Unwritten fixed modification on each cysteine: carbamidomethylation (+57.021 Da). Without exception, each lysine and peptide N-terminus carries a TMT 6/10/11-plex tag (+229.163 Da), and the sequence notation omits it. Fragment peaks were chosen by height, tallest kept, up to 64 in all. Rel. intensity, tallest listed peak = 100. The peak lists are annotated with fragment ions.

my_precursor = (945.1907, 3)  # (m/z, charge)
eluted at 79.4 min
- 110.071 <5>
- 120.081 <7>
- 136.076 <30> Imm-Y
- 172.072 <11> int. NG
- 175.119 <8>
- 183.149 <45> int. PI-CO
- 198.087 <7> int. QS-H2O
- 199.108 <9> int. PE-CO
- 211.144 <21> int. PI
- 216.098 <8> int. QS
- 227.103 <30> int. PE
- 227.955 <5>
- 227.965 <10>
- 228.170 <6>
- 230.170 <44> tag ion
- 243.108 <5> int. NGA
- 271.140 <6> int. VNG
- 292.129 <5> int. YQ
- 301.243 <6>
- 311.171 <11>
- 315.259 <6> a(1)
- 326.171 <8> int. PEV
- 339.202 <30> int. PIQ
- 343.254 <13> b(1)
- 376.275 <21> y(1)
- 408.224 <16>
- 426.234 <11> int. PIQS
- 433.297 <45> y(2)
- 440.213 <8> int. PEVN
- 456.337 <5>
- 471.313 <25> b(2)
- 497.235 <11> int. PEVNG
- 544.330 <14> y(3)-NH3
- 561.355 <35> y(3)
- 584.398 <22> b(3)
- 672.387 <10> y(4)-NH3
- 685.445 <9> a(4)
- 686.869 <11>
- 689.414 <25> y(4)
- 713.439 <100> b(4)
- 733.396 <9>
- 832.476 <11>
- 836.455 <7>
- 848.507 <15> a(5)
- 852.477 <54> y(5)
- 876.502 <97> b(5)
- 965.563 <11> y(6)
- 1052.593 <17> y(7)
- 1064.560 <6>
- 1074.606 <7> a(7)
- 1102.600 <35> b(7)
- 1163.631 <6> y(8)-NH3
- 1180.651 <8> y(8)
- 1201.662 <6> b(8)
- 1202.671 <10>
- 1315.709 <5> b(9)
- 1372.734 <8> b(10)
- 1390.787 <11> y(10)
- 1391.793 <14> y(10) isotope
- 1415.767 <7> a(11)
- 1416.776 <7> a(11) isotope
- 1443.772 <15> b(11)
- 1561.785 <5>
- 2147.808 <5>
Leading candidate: LQLEYPEVNGAPIQSIYQQGK
Certainty: near certain, 99%
Alternative assignments: none close
PTMs: only the fixed ones; Precursor mass error: +2.7 ppm; Bonds covered: 18 of 20; Neutral mass: 2832.550 Da; Residues the ladder does not order: P6-E7, P12-I13

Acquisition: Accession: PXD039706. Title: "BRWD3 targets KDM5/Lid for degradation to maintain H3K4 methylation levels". Sampled organism(s): Drosophila melanogaster. Conditions of this sample: material: embryos; time: 18-24 h after egg laying; extract: anti-HA immunoprecipitation; mixed conditions: BRWD3-HA IP and Oregon-R control IP, 3 replicates each. Digestion enzyme: trypsin. Tandem mass spectra were obtained on Orbitrap Fusion by means of HCD fragmentation.